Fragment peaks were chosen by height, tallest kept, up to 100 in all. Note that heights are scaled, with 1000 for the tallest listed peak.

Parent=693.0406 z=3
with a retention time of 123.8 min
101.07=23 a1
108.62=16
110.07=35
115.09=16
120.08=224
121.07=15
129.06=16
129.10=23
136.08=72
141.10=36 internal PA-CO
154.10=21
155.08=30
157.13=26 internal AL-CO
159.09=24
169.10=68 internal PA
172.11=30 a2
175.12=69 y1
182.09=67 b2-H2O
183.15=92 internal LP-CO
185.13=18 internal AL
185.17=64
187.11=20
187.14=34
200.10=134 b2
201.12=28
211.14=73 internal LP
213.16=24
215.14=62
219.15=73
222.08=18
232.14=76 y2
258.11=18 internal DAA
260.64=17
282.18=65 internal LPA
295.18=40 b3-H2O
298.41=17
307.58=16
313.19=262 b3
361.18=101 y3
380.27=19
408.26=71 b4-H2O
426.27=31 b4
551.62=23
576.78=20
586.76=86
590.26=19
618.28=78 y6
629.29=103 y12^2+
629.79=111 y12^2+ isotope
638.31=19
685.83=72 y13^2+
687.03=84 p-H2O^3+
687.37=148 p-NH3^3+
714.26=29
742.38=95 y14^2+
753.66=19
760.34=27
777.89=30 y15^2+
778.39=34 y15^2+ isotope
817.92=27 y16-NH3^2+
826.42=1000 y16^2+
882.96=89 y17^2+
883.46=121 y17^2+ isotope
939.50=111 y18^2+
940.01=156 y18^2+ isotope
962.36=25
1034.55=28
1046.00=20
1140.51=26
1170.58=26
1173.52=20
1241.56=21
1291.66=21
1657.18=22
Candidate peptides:
- QALLPAILPSRPSDAADEGR (confidence 99%)
Molecular formula: C89H149N27O30
Theoretical neutral mass: 2076.0964 Da
Mass error: +1.7 ppm
Intensity explained: 73%
Backbone bonds with an ion: 11 of 19
Order not fixed by the main ion series: Q1-A2, P9-D14, A15-D17

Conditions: The biological material was derived from Homo sapiens. The sample: method: Q Exactive, LC-MS/MS. For these spectra the fragmentation method was HCD.